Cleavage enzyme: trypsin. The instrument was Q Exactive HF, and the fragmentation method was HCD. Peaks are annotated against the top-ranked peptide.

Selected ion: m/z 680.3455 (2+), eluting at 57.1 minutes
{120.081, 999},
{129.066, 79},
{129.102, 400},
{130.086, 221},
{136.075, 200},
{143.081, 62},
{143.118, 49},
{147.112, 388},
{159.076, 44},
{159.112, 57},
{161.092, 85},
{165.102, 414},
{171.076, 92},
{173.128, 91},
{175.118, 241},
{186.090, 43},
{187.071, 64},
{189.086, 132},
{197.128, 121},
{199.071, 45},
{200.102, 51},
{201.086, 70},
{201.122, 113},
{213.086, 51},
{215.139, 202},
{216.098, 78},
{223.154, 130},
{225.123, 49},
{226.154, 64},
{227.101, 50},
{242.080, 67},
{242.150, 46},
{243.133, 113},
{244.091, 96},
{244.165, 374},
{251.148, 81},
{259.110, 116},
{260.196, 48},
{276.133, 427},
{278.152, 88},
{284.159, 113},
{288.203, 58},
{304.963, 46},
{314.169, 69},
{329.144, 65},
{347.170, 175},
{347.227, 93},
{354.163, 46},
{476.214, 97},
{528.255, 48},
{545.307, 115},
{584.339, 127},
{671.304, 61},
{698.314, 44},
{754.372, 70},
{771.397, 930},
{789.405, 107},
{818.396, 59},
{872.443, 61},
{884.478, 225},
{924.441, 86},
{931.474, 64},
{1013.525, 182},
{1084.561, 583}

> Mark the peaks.
mz,ion
120.081,imm(F)
175.118,y1
200.102,int. QA
201.086,int. AE
215.139,int. EI-CO
225.123,int. EI-H2O
227.101,int. PE
242.150,int. LQ
243.133,int. EI
259.110,b2-NH3
276.133,b2
314.169,int. AEI
329.144,int. QAE
347.170,b3
476.214,b4
545.307,y4
754.372,y6-NH3
771.397,y6
884.478,y7
1013.525,y8
1084.561,y9

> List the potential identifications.
FQAEIPELQER
Confidence: 0.99

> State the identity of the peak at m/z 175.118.
The signal at m/z 175.118 corresponds to y1, namely the last residue (R), charge 1+.

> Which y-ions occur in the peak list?
y1, y4, y6, y7, y8 and y9.

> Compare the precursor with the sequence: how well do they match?
Using the theoretical m/z of 680.3488, one obtains an error of -4.8 ppm.